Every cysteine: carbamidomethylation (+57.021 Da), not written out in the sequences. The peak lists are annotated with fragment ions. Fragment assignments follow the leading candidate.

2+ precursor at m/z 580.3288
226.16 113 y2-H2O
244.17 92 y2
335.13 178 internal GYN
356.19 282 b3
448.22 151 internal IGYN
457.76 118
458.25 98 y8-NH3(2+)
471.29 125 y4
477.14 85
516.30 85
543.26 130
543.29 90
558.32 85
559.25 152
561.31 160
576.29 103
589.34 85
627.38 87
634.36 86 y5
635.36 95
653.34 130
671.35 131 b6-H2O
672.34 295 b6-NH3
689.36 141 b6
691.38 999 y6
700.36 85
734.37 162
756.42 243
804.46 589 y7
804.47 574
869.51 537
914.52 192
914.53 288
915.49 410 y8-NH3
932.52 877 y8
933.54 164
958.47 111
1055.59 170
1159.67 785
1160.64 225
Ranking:
  NIQIGYNLPK (confidence 0.99)
Formula: C53H86N14O15
Monoisotopic mass: 1158.6397 Da
Precursor error: +2.9 ppm
Bond coverage: 6 of 9
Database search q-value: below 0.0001
Source protein: SusC/RagA family TonB-linked outer membrane protein (D1632_13015, A0A3M7L928)
Residues: 870-879
Organism: Chryseobacterium nematophagum

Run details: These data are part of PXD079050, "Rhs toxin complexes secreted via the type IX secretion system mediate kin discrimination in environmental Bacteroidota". Species of origin: Chryseobacterium nematophagum. Sample details: material: culture supernatant (secreted proteins); time: overnight culture; extract: TCA precipitation. Digestion was done with trypsin. Data were collected on timsTOF HT.